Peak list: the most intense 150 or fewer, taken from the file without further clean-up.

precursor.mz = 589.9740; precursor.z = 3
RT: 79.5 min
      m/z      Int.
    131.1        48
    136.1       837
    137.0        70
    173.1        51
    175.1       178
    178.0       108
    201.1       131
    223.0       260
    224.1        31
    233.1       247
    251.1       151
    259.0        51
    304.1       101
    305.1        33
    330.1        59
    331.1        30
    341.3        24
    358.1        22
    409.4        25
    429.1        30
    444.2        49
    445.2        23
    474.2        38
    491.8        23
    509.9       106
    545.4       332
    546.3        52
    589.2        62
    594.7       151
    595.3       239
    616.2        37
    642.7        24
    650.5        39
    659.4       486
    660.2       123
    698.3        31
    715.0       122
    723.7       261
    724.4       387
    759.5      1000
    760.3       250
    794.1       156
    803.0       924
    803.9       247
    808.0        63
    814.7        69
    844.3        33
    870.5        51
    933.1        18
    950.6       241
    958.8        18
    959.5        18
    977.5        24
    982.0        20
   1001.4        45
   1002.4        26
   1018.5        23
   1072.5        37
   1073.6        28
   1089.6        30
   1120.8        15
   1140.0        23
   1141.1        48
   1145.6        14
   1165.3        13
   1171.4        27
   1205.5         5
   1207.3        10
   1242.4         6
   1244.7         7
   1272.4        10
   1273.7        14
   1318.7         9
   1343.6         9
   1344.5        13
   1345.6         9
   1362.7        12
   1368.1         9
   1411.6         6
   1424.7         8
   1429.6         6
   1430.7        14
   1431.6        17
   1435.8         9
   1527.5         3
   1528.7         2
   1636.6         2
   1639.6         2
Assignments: 175.1: y(1) +R | 616.2: y(5) | 1018.5: y(9) | 509.9: y(9)^2 | 1089.6: y(10) +A | 545.4: y(10)^2 | 595.3: y(11)^2 +V | 659.4: y(12)^2 +E | 723.7: y(13)^2 +E | 759.5: y(14)^2 +A | 803.0: y(15)^2 +S | 251.1: b(2) +YS | 870.5: y(8)-17 | 650.5: y(12)-18^2 | 715.0: y(13)-18^2 | 794.1: y(15)-18^2 | 233.1: b(2)-18 | 304.1: b(3)-18 | 223.0: a(2) | 136.1: Y immonium
Hits:
1. YSAEEVAMATVTALRR (prob. 99%)
Formula: C75H126N22O25S | Bonds covered: 9 of 15 | Residues the ladder does not order: M8-V11, T12-R15

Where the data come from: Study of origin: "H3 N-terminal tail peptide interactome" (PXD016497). The material is from Xenopus laevis. Experimental condition: material: egg extract; extract: biotinylated H3.3 N-terminal tail peptide pull-down, streptavidin beads. The digest was prepared with trypsin. Instrument: Orbitrap Fusion, HCD. Expect fragment mass errors of up to 0.5 m/z.